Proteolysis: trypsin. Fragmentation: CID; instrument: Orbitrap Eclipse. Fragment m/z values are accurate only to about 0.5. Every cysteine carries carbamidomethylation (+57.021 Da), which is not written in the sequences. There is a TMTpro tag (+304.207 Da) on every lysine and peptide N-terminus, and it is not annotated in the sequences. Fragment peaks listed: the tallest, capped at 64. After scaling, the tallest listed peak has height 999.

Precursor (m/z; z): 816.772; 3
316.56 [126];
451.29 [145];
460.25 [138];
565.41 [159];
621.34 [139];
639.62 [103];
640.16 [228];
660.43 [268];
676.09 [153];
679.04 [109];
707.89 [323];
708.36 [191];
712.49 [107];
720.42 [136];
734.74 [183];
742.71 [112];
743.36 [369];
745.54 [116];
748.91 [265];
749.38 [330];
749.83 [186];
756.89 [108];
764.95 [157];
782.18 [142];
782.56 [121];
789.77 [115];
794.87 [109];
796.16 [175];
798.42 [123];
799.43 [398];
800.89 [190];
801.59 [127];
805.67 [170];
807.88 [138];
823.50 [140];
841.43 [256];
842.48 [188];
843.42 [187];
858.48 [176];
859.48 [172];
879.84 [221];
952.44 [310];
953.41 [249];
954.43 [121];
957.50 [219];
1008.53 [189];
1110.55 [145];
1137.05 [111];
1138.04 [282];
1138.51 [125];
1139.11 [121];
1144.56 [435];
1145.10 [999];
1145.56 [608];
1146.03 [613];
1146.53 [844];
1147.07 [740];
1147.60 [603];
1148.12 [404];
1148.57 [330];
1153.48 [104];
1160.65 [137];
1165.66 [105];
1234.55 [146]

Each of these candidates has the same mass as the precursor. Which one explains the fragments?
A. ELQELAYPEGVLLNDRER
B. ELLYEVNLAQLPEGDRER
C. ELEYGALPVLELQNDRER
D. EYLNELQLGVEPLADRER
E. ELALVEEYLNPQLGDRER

Candidate B: ELLYEVNLAQLPEGDRER.

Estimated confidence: 99%
Ion assignments:
460.25 y3
858.48 y7
749.38 y13^2
1008.53 y17^2
660.43 b3
823.50 b4
952.44 b5
1165.66 b7
796.16 b11^2
841.43 y7-NH3